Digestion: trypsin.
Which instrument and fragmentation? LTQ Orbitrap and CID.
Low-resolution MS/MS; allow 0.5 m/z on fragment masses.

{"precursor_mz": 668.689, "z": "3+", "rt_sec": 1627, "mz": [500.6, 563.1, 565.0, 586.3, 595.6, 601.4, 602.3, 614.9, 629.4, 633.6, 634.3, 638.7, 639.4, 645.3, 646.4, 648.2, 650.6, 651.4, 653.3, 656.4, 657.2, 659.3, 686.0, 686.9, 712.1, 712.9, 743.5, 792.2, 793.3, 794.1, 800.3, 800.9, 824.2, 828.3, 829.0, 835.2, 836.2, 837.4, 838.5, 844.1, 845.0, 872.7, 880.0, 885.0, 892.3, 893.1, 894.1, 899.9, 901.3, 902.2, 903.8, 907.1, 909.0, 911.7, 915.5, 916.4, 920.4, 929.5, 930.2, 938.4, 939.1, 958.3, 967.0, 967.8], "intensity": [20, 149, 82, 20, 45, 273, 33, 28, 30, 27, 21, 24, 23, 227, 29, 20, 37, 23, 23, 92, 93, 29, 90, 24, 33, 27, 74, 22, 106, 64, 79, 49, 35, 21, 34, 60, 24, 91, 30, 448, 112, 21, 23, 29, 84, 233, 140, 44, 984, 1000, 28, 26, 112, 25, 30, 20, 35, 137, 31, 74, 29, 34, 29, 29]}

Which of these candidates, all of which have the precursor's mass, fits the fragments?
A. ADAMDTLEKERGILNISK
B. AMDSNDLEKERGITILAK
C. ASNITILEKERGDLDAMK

B
The b and y ions that match come to 4 for A, 14 for B and 5 for C.

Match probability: 99%
Ion assignments:
m/z 563.1: y15^3
m/z 565.0: y10^2
m/z 601.4: y16^3
m/z 634.3: b6
m/z 645.3: b11^2 or y17^3
m/z 686.0: y12^2
m/z 837.4: b15^2
m/z 844.1: y15^2
m/z 901.3: y16^2
m/z 929.5: b17^2